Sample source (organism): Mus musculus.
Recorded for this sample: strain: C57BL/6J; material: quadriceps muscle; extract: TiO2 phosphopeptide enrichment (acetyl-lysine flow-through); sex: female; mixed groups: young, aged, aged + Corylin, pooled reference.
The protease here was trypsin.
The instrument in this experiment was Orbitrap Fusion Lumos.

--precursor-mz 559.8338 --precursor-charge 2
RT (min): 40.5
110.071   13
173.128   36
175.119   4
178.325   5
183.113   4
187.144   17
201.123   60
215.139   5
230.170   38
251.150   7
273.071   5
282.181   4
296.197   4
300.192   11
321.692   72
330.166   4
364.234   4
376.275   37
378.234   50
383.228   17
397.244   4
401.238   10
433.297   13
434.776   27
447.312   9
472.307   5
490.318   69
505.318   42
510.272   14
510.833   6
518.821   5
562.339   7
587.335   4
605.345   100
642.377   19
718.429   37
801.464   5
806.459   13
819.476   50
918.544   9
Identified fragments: 173.128 [a2]; 183.113 [b2-H2O]; 187.144 [TL-CO internal]; 201.123 [b2]; 215.139 [TL internal]; 230.170 [tag ion]; 282.181 [b3-H2O]; 300.192 [b3]; 330.166 [TLD internal]; 376.275 [y1]; 383.228 [b4-H2O]; 401.238 [b4]; 433.297 [y2]; 472.307 [y3-H2O]; 490.318 [y3]; 587.335 [y4-H2O]; 605.345 [y4]; 718.429 [y5]; 801.464 [y6-H2O]; 819.476 [y6]; 918.544 [y7]
Sequence: SLVTLDGGK[+229.1629]
Certainty: 99%
Molecular formula: C46[13C]4H88N11[15N]O16
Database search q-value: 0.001
From protein: Fatty acid-binding protein, heart (Fabp3, P11404)
Protein positions: 83-91
Organism: Mus musculus
Stretches of unproven order: S1-L2